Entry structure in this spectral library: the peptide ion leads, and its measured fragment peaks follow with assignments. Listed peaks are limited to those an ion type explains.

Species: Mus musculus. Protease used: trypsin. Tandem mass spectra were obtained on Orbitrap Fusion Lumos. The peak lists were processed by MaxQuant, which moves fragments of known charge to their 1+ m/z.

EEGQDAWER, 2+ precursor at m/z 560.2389
158.093/15 [y1-NH3+] | 159.092/16 [imm(W)] | 175.119/80 [y1+] | 231.098/31 [a2+] | 241.083/36 [b2-H2O+] | 287.136/11 [y2-NH3+] | 298.106/8 [b3-H2O+] | 304.163/78 [y2+] | 393.679/6 [y6-H2O++] | 490.243/54 [y3+]
541.191/14 [b5-H2O+] | 676.308/99 [y5+] | 787.344/13 [y6-NH3+] | 804.365/14 [y6+] | 844.361/17 [y7-NH3+] | 861.388/100 [y7+]
Match confidence: very strong

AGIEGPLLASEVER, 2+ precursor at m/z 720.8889
129.065/3 [b2+] | 143.117/5 [int. GI-CO] | 155.081/2 [int. GP] | 171.112/3 [int. GI] | 175.118/12 [y1+] | 183.148/4 [int. PL-CO] | 199.180/2 [int. LL-CO] | 211.143/3 [int. PL] | 214.154/3 [a3+] | 215.137/3 [int. IE-CO]
227.174/2 [int. LL] | 242.149/21 [b3+] | 243.132/2 [int. IE] | 268.165/7 [int. GPL] | 300.154/3 [int. GIE] | 304.162/7 [y2+] | 324.226/3 [int. PLL] | 353.181/11 [b4-H2O+] | 371.194/5 [b4+] | 403.228/4 [y3+]
532.269/4 [y4+] | 619.304/19 [y5+] | 620.332/2 [b7-H2O+] | 638.345/3 [b7+] | 672.328/2 [y6-H2O+] | 690.342/64 [y6+] | 711.881/3 [precursor-H2O++] | 751.431/2 [b8+] | 803.426/37 [y7+] | 916.512/10 [y8+]
1013.562/81 [y9+] | 1052.575/2 [y10-H2O+] | 1053.555/3 [y10-NH3+] | 1070.584/100 [y10+] | 1181.616/11 [y11-H2O+] | 1199.626/41 [y11+]
Match confidence: very strong

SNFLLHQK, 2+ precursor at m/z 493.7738
101.071/11 [imm(Q)] | 110.071/61 [imm(H)] | 120.081/46 [imm(F)] | 129.102/89 [y1-H2O+] | 130.086/54 [y1-NH3+] | 147.113/76 [y1+] | 174.086/11 [a2+] | 185.056/28 [b2-NH3+] | 202.082/100 [b2+] | 257.161/24 [y2-H2O+]
258.145/43 [y2-NH3+] | 275.171/22 [y2+] | 349.152/37 [b3+] | 394.222/15 [y3-H2O+] | 412.230/62 [y3+] | 525.317/54 [y4+] | 638.397/36 [y5+] | 785.465/39 [y6+]
Match confidence: very strong

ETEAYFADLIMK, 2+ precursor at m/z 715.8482
129.102/4 [y1-H2O+] | 130.086/4 [y1-NH3+] | 136.076/16 [imm(Y)] | 147.113/8 [y1+] | 199.180/4 [int. LI-CO] | 201.087/17 [int. EA] | 203.103/13 [a2+] | 213.087/27 [b2-H2O+] | 227.178/3 [int. LI] | 231.098/13 [b2+]
278.154/24 [y2+] | 283.145/5 [int. YF-CO] | 300.156/6 [int. ADL] | 302.135/3 [int. TEA] | 311.140/4 [int. YF] | 334.141/10 [int. FAD] | 342.131/51 [b3-H2O+] | 342.203/3 [int. DLI] | 360.142/9 [b3+] | 391.240/12 [y3+]
413.168/38 [b4-H2O+] | 419.230/8 [y7++] | 431.180/6 [b4+] | 447.226/12 [int. FADL] | 497.207/7 [int. YFAD] | 504.323/16 [y4+] | 576.235/9 [b5-H2O+] | 619.351/15 [y5+] | 690.388/43 [y6+] | 837.456/100 [y7+]
1000.518/67 [y8+] | 1071.554/39 [y9+] | 1182.586/3 [y10-H2O+] | 1200.593/19 [y10+]
Match confidence: very strong

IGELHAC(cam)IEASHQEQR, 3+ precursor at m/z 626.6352
171.112/14 [b2+] | 175.118/16 [y1+] | 181.107/6 [int. HA-CO] | 187.070/5 [int. GE] | 209.102/12 [int. HA] | 223.154/4 [int. LH-CO] | 232.073/10 [int. AC(cam)] | 251.149/9 [int. LH] | 286.150/3 [y2-NH3+] | 300.154/25 [b3+]
303.176/21 [y2+] | 322.185/4 [int. LHA] | 369.134/4 [int. HAC(cam)] | 403.164/4 [int. C(cam)IE] | 432.217/11 [y3+] | 437.212/9 [int. GELH] | 482.218/4 [int. LHAC(cam)] | 492.726/4 [y8++] | 522.301/11 [a5+] | 543.252/6 [y4-NH3+]
549.268/5 [y9++] | 550.296/7 [b5+] | 560.276/42 [y4+] | 569.929/4 [y14+++] | 620.630/5 [precursor-H2O+++] | 621.325/7 [b6+] | 697.333/53 [y5+] | 724.330/8 [y12-H2O++] | 753.364/4 [a7+] | 781.359/24 [b7+]
784.363/40 [y6+] | 789.870/8 [y13++] | 855.400/47 [y7+] | 873.896/4 [y15-H2O++] | 894.440/6 [b8+] | 966.436/4 [y8-H2O+] | 967.425/4 [y8-NH3+] | 984.440/41 [y8+] | 1023.481/8 [b9+] | 1094.524/14 [b10+]
1097.524/17 [y9+] | 1181.545/9 [b11+] | 1257.551/48 [y10+] | 1328.591/70 [y11+] | 1448.635/9 [y12-NH3+] | 1465.650/100 [y12+] | 1578.736/15 [y13+] | 1746.780/11 [y15-H2O+] | 1764.796/82 [y15+] | 1877.881/41 [precursor+]
Match confidence: very strong